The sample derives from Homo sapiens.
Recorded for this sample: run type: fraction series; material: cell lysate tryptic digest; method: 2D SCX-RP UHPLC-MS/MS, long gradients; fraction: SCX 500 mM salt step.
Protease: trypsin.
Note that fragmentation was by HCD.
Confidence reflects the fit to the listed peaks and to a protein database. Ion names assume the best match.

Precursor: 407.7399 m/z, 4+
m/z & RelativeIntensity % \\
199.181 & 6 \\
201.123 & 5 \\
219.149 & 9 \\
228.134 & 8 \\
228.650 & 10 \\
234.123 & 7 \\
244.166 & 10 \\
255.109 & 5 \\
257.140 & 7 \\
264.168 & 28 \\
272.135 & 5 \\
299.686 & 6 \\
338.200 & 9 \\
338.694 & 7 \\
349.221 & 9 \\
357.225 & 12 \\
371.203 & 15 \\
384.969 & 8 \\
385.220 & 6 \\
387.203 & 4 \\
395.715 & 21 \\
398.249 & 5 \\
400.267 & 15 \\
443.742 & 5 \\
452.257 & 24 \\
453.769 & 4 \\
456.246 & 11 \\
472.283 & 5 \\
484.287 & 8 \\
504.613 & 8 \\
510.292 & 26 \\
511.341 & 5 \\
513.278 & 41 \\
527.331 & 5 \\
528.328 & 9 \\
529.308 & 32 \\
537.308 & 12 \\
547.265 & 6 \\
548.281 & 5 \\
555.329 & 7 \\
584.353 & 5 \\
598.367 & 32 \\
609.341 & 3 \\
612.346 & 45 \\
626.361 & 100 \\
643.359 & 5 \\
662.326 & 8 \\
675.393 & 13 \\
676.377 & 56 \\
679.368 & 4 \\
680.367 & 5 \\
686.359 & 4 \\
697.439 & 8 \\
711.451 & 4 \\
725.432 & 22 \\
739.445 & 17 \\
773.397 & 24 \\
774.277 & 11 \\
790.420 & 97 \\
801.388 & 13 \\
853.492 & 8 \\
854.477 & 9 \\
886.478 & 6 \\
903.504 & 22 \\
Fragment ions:
228.134  internal-IN
244.166  y2
272.135  internal-DR
338.694  y5(2+)
371.203  b3
385.220  internal-DRL
387.203  y6-NH3(2+)
395.715  y6(2+)
398.249  internal-RLAG
400.267  y3
443.742  y7-NH3(2+)
452.257  y7(2+)
484.287  b4
510.292  y13(3+)
527.331  a5
529.308  y4
537.308  y9(2+)
547.265  internal-NFQ(+0.98)R
555.329  b5
584.353  a6
612.346  b6
676.377  y5
697.439  a7
725.432  b7
773.397  y6-NH3
790.420  y6
886.478  y7-NH3
903.504  y7
Suggested sequence: VDRLAGIINFQ(+0.98)RPK (fairly high, 90%); VDRLAGIIN(+0.98)FQRPK (very low, 5%)
Chemical formula: C73H122N22O20 | Backbone bonds with an ion: 11 of 13 | Measured neutral mass: 1626.930 Da